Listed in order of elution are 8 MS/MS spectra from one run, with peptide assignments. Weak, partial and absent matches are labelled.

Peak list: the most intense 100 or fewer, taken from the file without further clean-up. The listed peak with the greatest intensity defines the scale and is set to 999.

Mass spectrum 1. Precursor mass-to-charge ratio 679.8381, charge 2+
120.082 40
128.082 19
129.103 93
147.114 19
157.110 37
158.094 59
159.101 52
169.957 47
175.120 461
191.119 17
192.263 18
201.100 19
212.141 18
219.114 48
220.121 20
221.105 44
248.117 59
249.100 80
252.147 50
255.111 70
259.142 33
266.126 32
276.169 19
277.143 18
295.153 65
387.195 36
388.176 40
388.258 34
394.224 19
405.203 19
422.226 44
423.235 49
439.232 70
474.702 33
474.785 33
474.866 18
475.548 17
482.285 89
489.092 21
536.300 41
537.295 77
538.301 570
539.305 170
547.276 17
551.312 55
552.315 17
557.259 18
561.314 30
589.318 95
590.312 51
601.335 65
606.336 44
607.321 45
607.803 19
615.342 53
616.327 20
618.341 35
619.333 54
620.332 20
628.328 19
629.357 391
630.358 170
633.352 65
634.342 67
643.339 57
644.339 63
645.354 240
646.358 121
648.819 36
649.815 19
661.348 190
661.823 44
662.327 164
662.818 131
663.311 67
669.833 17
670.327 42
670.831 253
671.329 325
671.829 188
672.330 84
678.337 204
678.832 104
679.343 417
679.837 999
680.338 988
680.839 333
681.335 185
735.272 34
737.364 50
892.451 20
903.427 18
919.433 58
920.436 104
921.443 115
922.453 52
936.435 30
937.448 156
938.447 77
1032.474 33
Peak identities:
  175.120 y1
  276.169 y2
  423.235 y3
  737.364 y6
  937.448 y8
  547.276 y9++
  266.126 b2
  422.226 b3
  936.435 b8
  157.110 y1-H2O
  158.094 y1-NH3
  259.142 y2-NH3
  919.433 y8-H2O
  248.117 b2-H2O
  249.100 b2-NH3
  405.203 b3-NH3
  670.831 prec-H2O++
  671.329 prec-NH3++
  679.837 prec++
  120.082 immonium F
  671.829 prec-NH3++ 13C
  672.330 prec-NH3++ 13C2
  680.338 prec++ 13C
  680.839 prec++ 13C2
  681.335 prec++ 13C3
  938.447 y8 13C
Best hit: QHRP[+15.9949]SNAEFTR
Match probability: 75%

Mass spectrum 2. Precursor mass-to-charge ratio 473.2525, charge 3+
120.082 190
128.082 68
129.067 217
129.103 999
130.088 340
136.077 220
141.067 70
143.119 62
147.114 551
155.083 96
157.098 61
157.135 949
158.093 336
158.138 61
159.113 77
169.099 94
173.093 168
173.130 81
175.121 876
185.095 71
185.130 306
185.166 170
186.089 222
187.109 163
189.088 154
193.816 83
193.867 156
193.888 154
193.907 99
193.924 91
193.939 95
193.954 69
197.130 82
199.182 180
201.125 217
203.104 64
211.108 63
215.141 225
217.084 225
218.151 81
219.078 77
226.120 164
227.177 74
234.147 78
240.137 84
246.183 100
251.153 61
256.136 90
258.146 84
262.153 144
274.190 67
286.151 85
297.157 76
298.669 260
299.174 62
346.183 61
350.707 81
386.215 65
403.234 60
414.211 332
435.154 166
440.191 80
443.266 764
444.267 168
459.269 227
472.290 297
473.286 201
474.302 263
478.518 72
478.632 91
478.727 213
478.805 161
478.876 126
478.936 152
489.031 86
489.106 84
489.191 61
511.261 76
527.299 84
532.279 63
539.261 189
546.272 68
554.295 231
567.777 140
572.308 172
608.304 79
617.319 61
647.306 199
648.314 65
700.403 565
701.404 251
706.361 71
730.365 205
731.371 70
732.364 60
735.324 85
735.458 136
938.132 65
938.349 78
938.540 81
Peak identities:
  147.114 y1
  218.151 y2
  443.266 y4
  572.308 y5
  700.403 y6
  350.707 y6++
  567.777 y9++
  617.319 y10++
  185.130 b2
  129.103 y1-H2O
  130.088 y1-NH3
  201.125 y2-NH3
  554.295 y5-H2O
  608.304 y10-H2O++
  157.135 a2
  297.157 int PQA
  435.154 int SEW[+31.9898]
  158.138 a2 13C
  444.267 y4 13C
  701.404 y6 13C
Best hit: ALVSEW[+31.9898]KEPQAK
Match probability: 85%
Modifications: dioxidation on W6
Protein's organism: Homo sapiens

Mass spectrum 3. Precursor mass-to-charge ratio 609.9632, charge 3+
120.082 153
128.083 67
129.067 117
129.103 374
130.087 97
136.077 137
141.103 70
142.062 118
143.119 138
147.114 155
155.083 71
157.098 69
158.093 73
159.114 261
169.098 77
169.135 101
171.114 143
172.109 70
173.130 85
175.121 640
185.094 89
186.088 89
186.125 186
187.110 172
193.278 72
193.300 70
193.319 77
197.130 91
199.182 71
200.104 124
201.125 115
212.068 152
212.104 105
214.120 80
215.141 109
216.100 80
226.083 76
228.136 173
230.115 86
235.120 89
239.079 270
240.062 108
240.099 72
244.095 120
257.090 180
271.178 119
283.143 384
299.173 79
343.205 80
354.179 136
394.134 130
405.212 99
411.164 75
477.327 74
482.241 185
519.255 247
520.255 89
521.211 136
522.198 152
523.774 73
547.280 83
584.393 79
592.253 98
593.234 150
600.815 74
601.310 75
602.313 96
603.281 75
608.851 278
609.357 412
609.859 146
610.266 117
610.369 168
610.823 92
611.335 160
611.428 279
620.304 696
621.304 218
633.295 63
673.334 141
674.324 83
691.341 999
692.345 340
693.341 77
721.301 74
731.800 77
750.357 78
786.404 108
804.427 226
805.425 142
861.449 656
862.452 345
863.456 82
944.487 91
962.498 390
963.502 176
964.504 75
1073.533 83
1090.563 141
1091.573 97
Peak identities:
  175.121 y1
  405.212 y3
  519.255 y4
  620.304 y5
  691.341 y6
  804.427 y7
  861.449 y8
  962.498 y9
  1090.563 y10
  786.404 y15++
  257.090 b2
  411.164 b4
  158.093 y1-NH3
  603.281 y5-NH3
  673.334 y6-H2O
  944.487 y9-H2O
  1073.533 y10-NH3
  239.079 b2-H2O
  240.062 b2-NH3
  521.211 b5-H2O
  522.198 b5-NH3
  592.253 b6-H2O
  593.234 b6-NH3
  721.301 b7-NH3
  143.119 int GL-CO
  155.083 int PG
  171.114 int GL
  172.109 int QA-CO
  186.088 int GQ
  200.104 int QA
  212.104 int NP
  216.100 int TN
  230.115 int QT
  283.143 int PGQ
  354.179 int PGQA
  482.241 int PGQAQ
  520.255 y4 13C
  621.304 y5 13C
  692.345 y6 13C
  805.425 y7 13C
  862.452 y8 13C
  863.456 y8 13C2
  963.502 y9 13C
  964.504 y9 13C2
  1091.573 y10 13C
Best hit: [+27.9949]-NNPGQAQQTGLATNTER
Match probability: 60%

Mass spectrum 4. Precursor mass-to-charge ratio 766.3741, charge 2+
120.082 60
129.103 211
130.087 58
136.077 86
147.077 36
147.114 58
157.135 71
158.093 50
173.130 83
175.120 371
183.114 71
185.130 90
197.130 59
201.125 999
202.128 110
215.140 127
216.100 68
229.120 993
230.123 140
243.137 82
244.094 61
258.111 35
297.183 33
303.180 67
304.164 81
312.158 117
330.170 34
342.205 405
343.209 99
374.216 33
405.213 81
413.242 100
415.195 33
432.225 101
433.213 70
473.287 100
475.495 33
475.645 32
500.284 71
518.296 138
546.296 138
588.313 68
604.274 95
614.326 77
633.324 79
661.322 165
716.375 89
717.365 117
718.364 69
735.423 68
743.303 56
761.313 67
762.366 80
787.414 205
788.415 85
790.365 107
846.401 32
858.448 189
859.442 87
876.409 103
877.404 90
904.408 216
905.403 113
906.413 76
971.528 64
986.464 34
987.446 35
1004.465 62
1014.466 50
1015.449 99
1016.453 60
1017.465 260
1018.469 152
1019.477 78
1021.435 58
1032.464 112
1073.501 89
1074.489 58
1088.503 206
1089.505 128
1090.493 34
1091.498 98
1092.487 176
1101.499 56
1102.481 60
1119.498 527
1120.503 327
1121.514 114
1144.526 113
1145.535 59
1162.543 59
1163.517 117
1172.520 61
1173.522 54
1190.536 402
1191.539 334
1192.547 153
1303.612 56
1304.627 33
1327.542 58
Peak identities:
  175.120 y1
  304.164 y2
  405.213 y3
  518.296 y4
  633.324 y5
  762.366 y6
  876.409 y7
  1004.465 y8
  1119.498 y9
  1190.536 y10
  1303.612 y11
  229.120 b2
  342.205 b3
  413.242 b4
  158.093 y1-NH3
  500.284 y4-H2O
  986.464 y8-H2O
  987.446 y8-NH3
  1101.499 y9-H2O
  1102.481 y9-NH3
  1172.520 y10-H2O
  201.125 a2
  157.135 int LA-CO
  185.130 int LA
  197.130 int LT-H2O
  215.140 int LT
  216.100 int S[+27.9949]Q-CO
  244.094 int S[+27.9949]Q
  312.158 int DLT-H2O
  330.170 int DLT
  202.128 a2 13C
  230.123 b2 13C
  343.209 b3 13C
  1120.503 y9 13C
  1121.514 y9 13C2
  1173.522 y10-H2O 13C
  1191.539 y10 13C
  1192.547 y10 13C2
  1304.627 y11 13C
Best hit: DLLAS[+27.9949]QNEDLTER
Match probability: 50%
Other contenders: DLLASQNEDLT[+27.9949]ER [30%]
Positional isomers that this scan does not fully resolve.

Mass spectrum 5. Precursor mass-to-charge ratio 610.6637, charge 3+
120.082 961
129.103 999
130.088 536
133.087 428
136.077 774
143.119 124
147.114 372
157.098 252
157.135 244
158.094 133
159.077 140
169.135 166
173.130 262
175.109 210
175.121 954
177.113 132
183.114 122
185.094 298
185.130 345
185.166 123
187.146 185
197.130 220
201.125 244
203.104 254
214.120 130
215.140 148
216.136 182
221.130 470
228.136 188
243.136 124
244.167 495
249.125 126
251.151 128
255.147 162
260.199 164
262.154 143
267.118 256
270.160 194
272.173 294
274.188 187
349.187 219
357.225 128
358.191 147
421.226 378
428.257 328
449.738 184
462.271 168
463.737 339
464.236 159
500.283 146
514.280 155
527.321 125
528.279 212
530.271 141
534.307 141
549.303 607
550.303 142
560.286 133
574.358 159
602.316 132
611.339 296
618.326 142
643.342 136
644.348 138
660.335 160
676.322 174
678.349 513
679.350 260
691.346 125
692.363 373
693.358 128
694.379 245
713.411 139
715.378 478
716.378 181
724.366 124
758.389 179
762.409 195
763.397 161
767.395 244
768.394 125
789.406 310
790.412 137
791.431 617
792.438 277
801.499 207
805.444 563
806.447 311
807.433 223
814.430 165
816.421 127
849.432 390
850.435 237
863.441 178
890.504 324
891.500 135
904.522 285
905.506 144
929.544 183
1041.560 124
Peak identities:
  175.121 y1
  262.154 y2
  349.187 y3
  462.271 y4
  549.303 y5
  692.363 y6
  805.444 y7
  904.522 y8
  814.430 y14++
  203.104 b2
  676.322 b6
  789.406 b7
  463.737 b8++
  158.094 y1-NH3
  762.409 y13-NH3++
  185.094 b2-H2O
  175.109 a2
  464.236 b8++ 13C
  550.303 y5 13C
  790.412 b7 13C
  806.447 y7 13C
Best hit: TTSKEELHVLE[+14.0157]SLSSR
Match probability: 65%

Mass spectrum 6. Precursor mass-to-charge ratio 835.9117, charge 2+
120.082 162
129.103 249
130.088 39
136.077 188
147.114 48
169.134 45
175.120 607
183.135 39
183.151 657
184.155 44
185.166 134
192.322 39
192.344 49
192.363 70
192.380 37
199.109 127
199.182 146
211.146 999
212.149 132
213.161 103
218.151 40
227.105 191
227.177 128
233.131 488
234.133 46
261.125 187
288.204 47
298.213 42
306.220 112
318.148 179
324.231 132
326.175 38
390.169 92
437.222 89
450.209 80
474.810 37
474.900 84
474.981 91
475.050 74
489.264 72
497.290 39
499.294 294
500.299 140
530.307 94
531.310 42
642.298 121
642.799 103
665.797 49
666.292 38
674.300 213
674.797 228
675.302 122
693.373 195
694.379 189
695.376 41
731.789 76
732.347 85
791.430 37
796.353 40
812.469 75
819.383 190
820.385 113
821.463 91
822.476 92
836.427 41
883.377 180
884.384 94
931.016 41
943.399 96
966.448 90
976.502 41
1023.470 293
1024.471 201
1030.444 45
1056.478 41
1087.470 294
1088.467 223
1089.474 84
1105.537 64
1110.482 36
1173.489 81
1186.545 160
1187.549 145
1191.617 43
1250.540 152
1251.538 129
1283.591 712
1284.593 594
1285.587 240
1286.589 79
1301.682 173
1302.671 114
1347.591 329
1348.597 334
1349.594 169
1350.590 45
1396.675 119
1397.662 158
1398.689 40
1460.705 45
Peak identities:
  175.120 y1
  450.209 y3
  796.353 y6
  883.377 y7
  1030.444 y8
  1087.470 y9
  1250.540 y10
  1347.591 y11
  674.300 y11++
  211.146 b2
  324.231 b3
  732.347 y6-CH4SO
  819.383 y7-CH4SO
  966.448 y8-CH4SO
  1023.470 y9-CH4SO
  1186.545 y10-CH4SO
  1283.591 y11-CH4SO
  642.298 y11-CH4SO++
  665.797 y11-NH3++
  1396.675 y12-CH4SO
  306.220 b3-H2O
  183.151 a2
  318.148 int PYG
  120.082 immonium F
  136.077 immonium Y
  184.155 a2 13C
  212.149 b2 13C
  642.799 y11-CH4SO++ 13C
  666.292 y11-NH3++ 13C
  674.797 y11++ 13C
  675.302 y11++ 13C2
  820.385 y7-CH4SO 13C
  884.384 y7 13C
  1024.471 y9-CH4SO 13C
  1088.467 y9 13C
  1089.474 y9 13C2
  1187.549 y10-CH4SO 13C
  1251.538 y10 13C
  1284.593 y11-CH4SO 13C
  1285.587 y11-CH4SO 13C2
  1286.589 y11-CH4SO 13C3
  1348.597 y11 13C
  1349.594 y11 13C2
  1350.590 y11 13C3
Best hit: LPLPYGFSAM[+15.9949]QGW[+31.9898]R
Match probability: 90%
Modifications: oxidation on M10 and dioxidation on W13
Protein's organism: Homo sapiens

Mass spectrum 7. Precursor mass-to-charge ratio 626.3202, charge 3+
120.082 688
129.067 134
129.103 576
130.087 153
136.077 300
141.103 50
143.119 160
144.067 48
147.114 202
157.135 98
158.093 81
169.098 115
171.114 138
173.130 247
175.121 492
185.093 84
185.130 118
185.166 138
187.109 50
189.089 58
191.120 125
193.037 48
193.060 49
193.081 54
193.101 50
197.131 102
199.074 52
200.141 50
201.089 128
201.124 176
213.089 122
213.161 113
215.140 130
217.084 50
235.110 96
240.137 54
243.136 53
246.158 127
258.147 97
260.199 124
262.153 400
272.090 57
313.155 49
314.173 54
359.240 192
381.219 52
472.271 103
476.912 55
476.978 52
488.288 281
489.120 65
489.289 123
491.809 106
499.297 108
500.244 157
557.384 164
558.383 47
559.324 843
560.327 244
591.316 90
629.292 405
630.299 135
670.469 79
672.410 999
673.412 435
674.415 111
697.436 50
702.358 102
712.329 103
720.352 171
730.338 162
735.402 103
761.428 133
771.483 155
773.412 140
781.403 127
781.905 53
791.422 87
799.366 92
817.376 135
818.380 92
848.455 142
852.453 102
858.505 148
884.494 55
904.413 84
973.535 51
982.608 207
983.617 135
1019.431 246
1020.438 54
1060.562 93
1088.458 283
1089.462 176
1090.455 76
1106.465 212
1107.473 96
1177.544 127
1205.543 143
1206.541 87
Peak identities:
  175.121 y1
  246.158 y2
  359.240 y3
  488.288 y4
  559.324 y5
  672.410 y6
  771.483 y7
  858.505 y8
  973.535 y9
  1060.562 y10
  201.089 b3++
  500.244 b4
  629.292 b5
  730.338 b6
  817.376 b7
  904.413 b8
  1019.431 b9
  1106.465 b10
  1205.543 b11
  158.093 y1-NH3
  712.329 b6-H2O
  799.366 b7-H2O
  1088.458 b10-H2O
  1177.544 a11
  314.173 int IAE
  489.289 y4 13C
  560.327 y5 13C
  630.299 b5 13C
  673.412 y6 13C
  674.415 y6 13C2
  818.380 b7 13C
  1020.438 b9 13C
  1089.462 b10-H2O 13C
  1107.473 b10 13C
  1206.541 b11 13C
Best hit: [+27.9949]-RDTVETSSDSVIAEIAR
Match probability: 55%
Other contenders: RDT[+27.9949]VETSSDSVIAEIAR [15%]
Positional isomers that this scan does not fully resolve.

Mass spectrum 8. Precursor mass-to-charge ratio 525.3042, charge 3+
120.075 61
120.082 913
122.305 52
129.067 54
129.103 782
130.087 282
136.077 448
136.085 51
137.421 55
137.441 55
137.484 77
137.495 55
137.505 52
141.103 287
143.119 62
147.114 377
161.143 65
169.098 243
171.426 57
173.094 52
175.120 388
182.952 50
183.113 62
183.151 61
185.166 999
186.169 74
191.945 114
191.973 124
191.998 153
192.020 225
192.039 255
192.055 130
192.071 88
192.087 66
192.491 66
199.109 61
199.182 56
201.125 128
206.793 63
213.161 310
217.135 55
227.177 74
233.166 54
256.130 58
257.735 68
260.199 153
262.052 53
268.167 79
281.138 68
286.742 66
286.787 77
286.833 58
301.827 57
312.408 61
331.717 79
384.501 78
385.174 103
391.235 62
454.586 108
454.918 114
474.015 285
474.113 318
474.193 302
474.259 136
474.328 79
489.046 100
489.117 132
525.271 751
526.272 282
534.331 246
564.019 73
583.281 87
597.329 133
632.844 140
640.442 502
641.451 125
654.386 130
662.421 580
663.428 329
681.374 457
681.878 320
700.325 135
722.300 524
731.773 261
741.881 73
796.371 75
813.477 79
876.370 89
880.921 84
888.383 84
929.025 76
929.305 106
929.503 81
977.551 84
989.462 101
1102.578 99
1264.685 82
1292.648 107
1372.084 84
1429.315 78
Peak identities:
  147.114 y1
  260.199 y2
  640.442 y6
  1264.685 y12
  632.844 y12++
  681.374 y13++
  454.586 y13+++
  213.161 b2
  597.329 b6
  129.103 y1-H2O
  130.087 y1-NH3
  185.166 a2
  256.130 int PAS
  268.167 int PGL
  385.174 int PASE
  186.169 a2 13C
  454.918 y13+++ 13C
  641.451 y6 13C
  681.878 y13++ 13C
Best hit: VLPASELSDPGLLLK with a sodium ion in place of a proton (+21.982 Da); the site is not settled
Match probability: 40%

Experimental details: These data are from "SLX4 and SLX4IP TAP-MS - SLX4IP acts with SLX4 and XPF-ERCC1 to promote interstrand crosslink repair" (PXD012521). Sample from Homo sapiens. The sample: strain: HEK293T; material: cells; genotype: stable expression of C-terminal SFB-tagged SLX4IP; treatment: untreated; extract: tandem affinity purification (streptavidin and S-protein beads). Digestion protease: trypsin. Instrument = Q Exactive; fragmentation = HCD.